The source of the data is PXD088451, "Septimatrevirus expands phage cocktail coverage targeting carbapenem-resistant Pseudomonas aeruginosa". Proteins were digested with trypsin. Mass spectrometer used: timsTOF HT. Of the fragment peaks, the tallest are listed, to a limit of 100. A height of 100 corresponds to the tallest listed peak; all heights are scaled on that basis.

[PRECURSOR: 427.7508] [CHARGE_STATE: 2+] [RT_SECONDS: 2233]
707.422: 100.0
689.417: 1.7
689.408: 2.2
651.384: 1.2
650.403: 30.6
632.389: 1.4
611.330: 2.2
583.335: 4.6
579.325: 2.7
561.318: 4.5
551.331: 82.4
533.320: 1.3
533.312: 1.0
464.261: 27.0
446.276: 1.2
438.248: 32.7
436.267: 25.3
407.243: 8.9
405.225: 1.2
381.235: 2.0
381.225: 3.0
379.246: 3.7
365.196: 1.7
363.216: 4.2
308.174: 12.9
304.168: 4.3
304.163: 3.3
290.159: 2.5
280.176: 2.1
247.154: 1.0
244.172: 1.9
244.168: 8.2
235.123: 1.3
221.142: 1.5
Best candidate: FGVLGHPK
Match confidence: 99%
Precursor error: +7.0 ppm
Matched intensity: 76%
Bonds covered: 6 of 7
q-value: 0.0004
Protein: Virion protein (A0A6M4B7P5)
Precursor neutral mass: 853.487 Da
Residues whose order the peaks leave open: P7-K8
Assignments: 244.168 (y2) | 304.168 (b3) | 308.174 (int LGH) | 363.216 (y3-H2O) | 381.225 (y3) | 405.225 (int LGHP) | 407.243 (int VLGH) | 438.248 (y4) | 551.331 (y5) | 583.335 (a6) | 611.330 (b6) | 650.403 (y6) | 707.422 (y7)